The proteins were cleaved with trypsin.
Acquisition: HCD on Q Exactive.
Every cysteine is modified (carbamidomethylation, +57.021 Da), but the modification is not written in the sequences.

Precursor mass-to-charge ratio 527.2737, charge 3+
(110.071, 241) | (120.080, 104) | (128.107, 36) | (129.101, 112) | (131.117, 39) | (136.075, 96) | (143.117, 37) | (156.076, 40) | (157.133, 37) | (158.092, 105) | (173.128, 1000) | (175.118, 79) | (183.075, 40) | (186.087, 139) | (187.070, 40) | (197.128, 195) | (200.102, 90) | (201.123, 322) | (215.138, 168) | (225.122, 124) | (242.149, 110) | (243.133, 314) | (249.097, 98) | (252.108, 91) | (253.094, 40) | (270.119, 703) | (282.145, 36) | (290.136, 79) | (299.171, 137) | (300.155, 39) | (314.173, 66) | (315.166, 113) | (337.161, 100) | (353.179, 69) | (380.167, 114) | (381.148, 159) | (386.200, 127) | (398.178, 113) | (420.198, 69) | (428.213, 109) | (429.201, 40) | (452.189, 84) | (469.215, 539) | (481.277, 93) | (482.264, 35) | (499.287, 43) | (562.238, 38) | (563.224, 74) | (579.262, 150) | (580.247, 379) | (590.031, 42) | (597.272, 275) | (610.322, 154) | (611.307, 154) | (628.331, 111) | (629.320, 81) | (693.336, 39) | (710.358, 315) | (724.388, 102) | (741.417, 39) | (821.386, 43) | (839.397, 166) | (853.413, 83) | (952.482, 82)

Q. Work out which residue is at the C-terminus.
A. Asparagine, i.e. N.

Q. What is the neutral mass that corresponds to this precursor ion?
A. That works out to 1578.799 Da: (m/z − 1.00728) × 3.

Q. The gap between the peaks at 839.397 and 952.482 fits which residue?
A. The gap comes to 113.085. The residue that fits is leucine or isoleucine (L/I), residue mass 113.084.

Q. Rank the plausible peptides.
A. {"TVNALEIELQAQHN": "firm"}

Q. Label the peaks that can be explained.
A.
a2: 173.13
y2: 270.12
y4: 469.22
y5-NH3: 580.25
b2: 201.12
y6: 710.36
internal LE: 243.13
y5: 597.27
immonium H: 110.07
internal LE-CO: 215.14
y7: 839.40
y3-NH3: 381.15
b6-H2O: 610.32
b6-NH3: 611.31
internal NA: 186.09
internal NAL: 299.17
b4: 386.20
internal LE-H2O: 225.12
y3-H2O: 380.17
y3: 398.18
b3: 315.17
b6: 628.33
internal LQ: 242.15
internal NALE: 428.21
internal NA-CO: 158.09
b13++: 724.39
internal AQH: 337.16
b5-H2O: 481.28
y2-H2O: 252.11
internal QA: 200.10
y4-NH3: 452.19
y8: 952.48
y7++: 420.20
internal ALE: 314.17
y7-H2O: 821.39
b5: 499.29
y2-NH3: 253.09
b7: 741.42
y6-NH3: 693.34
b5-NH3: 482.26

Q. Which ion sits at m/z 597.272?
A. m/z 597.272 is identified as y5, representing the last 5 residues (QAQHN), charge 1+.

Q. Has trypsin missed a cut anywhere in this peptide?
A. No.

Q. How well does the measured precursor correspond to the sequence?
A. That is an error of -0.6 ppm, since the calculated m/z is 527.2740.